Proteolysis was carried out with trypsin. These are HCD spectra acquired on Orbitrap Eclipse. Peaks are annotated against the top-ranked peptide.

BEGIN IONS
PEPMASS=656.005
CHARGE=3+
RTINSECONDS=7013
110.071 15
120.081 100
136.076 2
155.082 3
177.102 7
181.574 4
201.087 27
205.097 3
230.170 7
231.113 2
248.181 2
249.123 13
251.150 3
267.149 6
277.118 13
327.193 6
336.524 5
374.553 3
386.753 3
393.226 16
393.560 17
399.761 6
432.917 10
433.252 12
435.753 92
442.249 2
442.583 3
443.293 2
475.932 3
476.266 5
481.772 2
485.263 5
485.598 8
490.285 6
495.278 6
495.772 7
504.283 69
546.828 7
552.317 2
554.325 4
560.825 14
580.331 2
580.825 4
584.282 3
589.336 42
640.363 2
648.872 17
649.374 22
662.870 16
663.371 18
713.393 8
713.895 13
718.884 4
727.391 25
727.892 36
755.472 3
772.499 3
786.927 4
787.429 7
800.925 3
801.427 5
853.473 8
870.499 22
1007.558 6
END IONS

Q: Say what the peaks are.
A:
- 443.293: b2
- 755.472: b5
- 870.499: b6
- 435.753: b6++
- 1007.558: b7
- 504.283: b7++
- 560.825: b8++
- 589.336: b9++
- 662.870: b10++
- 727.391: b11++
- 800.925: b12++
- 201.087: y2-H2O
- 554.325: b3-NH3
- 853.473: b6-NH3
- 495.278: b7-H2O++
- 495.772: b7-NH3++
- 552.317: b8-NH3++
- 580.331: b9-H2O++
- 580.825: b9-NH3++
- 718.884: b11-NH3++
- 177.102: internal GF-CO
- 205.097: internal GF
- 249.123: internal FE-CO
- 251.150: internal HL
- 277.118: internal FE
- 110.071: Imm-H
- 120.081: Imm-F
- 230.170: intact tag
- 663.371: b10++ M+1
- 727.892: b11++ M+1

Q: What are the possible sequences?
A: [+229.1629]-GRQLADHLGFEFFEA, almost certain